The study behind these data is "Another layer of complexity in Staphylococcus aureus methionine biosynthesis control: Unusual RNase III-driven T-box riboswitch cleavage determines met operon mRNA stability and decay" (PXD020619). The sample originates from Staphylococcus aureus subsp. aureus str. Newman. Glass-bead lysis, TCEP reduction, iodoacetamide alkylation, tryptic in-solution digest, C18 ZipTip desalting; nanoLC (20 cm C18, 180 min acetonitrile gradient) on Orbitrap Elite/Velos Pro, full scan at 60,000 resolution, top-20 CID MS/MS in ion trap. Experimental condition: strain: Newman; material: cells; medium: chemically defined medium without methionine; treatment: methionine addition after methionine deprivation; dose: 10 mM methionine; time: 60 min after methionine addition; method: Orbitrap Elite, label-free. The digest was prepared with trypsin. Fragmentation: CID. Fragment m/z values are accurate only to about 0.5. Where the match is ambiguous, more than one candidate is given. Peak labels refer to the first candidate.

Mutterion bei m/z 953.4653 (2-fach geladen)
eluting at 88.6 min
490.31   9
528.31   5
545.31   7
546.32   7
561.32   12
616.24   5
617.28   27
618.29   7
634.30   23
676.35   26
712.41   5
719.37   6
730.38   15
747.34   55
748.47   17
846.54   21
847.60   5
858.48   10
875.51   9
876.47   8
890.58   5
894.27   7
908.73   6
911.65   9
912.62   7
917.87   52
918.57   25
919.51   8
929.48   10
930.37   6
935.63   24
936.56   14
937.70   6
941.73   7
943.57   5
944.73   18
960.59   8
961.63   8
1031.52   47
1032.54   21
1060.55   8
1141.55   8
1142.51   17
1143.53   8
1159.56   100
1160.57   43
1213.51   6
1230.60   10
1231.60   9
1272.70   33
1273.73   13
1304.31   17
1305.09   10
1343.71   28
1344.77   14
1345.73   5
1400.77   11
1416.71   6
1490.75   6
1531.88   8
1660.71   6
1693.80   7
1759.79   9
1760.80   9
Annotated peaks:
490.31: y4
561.32: y5 +A
676.35: y6 +D
846.54: y8 +VA
960.59: y9 +N
1031.52: y10 +A
1159.56: y11 +Q
1272.70: y12 +I
1343.71: y13 +A
1490.75: y14 +F
634.30: b6
875.51: b8 +IQ
1060.55: b10 +AN
1230.60: b12 +VA
1416.71: b14 +DA
1531.88: b15 +D
1660.71: b16 +E
1759.79: b17 +V
943.57: y9-NH3
545.31: b5-H2O
616.24: b6-H2O
617.28: b6-NH3
858.48: b8-NH3
929.48: b9-NH3
1213.51: b12-NH3
719.37: a7
730.38: y7-NH3 or b7-NH3
747.34: y7 or b7
1142.51: b11-NH3 or y11-NH3
944.73: precursor-H2O++
618.29: b6-NH3 13C
847.60: y8 13C
930.37: b9-NH3 13C
1032.54: y10 13C
1160.57: y11 13C
1231.60: b12 13C
1273.73: y12 13C
1344.77: y13 13C
1760.80: b17 13C
Assignment: [Carbamidomethyl]-GVDSFAIQANVADADEVK
Reliability: uncertain
Other candidates: GVD[Carbamidomethyl]SFAIQANVADADEVK, outside chance
The peaks do not settle the modification site.
Neutral mass: 1904.916 Da